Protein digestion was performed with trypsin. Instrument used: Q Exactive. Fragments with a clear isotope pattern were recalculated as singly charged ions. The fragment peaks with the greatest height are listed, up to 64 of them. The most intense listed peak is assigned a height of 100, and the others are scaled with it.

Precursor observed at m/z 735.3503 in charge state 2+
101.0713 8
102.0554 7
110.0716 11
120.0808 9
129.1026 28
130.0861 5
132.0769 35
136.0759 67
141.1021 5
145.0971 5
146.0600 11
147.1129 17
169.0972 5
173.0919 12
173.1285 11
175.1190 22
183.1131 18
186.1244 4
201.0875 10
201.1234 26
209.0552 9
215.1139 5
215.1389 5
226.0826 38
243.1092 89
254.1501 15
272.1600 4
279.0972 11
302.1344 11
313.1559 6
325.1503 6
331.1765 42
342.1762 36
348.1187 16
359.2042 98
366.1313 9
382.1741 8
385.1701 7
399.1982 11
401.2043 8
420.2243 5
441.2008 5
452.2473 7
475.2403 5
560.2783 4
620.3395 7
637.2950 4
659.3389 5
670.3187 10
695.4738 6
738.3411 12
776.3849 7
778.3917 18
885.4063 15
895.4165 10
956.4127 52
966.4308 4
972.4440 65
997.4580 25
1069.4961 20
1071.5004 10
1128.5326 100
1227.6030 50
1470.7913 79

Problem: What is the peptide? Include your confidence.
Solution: NQVGVSFTYDPSR
Estimated probability: 90%

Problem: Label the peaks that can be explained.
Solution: {"imm(Q)": 101.0713, "imm(F)": 120.0808, "imm(Y)": 136.0759, "y1": 175.1190, "a2": 215.1139, "b2-NH3": 226.0826, "b2": 243.1092, "YD internal": 279.0972, "b3-NH3": 325.1503, "b3": 342.1762, "y3": 359.2042, "b4-NH3": 382.1741, "b4": 399.1982, "y5": 637.2950, "y6": 738.3411, "y7": 885.4063, "y8": 972.4440, "y9": 1071.5004, "y10": 1128.5326, "y11": 1227.6030}

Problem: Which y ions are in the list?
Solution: y1, y3, y5, y6, y7, y8, y9, y10 and y11.

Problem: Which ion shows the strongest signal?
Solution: That peak, m/z 1128.5326, is y10: the last 10 residues (GVSFTYDPSR), charge 1+.

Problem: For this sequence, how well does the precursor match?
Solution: The error is -5.9 ppm, given a calculated m/z of 735.3546.

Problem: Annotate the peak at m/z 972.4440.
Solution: The ion at m/z 972.4440 is y8, corresponding to the last 8 residues (SFTYDPSR), charge 1+.